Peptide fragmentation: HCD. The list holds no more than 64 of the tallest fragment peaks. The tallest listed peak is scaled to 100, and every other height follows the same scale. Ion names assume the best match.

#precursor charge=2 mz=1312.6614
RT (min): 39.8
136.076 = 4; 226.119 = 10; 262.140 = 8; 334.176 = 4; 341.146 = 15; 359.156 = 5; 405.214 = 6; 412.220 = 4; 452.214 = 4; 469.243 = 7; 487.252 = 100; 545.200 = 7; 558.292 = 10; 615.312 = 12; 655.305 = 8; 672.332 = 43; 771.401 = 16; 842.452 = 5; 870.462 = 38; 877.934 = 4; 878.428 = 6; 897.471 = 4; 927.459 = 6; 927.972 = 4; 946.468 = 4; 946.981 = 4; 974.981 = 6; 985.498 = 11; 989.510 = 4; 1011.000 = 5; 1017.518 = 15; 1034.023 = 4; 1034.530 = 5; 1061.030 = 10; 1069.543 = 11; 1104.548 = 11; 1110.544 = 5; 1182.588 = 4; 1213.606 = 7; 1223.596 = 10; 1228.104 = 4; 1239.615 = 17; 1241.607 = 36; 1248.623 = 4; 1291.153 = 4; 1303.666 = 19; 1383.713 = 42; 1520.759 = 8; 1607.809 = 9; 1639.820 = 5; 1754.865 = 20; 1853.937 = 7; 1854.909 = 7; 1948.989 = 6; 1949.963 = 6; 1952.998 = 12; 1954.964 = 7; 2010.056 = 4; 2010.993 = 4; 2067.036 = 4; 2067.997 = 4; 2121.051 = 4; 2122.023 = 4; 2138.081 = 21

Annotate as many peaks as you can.
262.14 = y2, 487.25 = y4, 558.29 = y5, 615.31 = y6, 672.33 = y7, 771.40 = y8, 985.50 = y10, 1383.71 = y14, 1520.76 = y15, 1607.81 = y16, 946.47 = y18++, 1948.99 = y19, 974.98 = y19++, 2121.05 = y21, 1061.03 = y21++, 1110.54 = y22++, 334.18 = b3, 405.21 = b4, 870.46 = b9, 1017.52 = b10, 1104.55 = b11, 1241.61 = b12, 1639.82 = b16, 1754.87 = b17, 877.93 = b17++, 1853.94 = b18, 927.46 = b18++, 1953.00 = b19, 2067.04 = b21, 1034.02 = b21++, 2138.08 = b22, 1069.54 = b22++, 1239.62 = b25++, 469.24 = y4-H2O, 655.31 = y7-NH3, 1182.59 = y12-NH3, 1223.60 = b12-H2O, 842.45 = a9, 1303.67 = parent-H2O++, 226.12 = internal-PQ, 341.15 = internal-PQD, 136.08 = Y immonium, 878.43 = b17++ M+1, 1034.53 = b21++ M+1

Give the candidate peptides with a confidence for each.
LGYAVTAGHFSHPSTIDVVGGAPQDK (99%)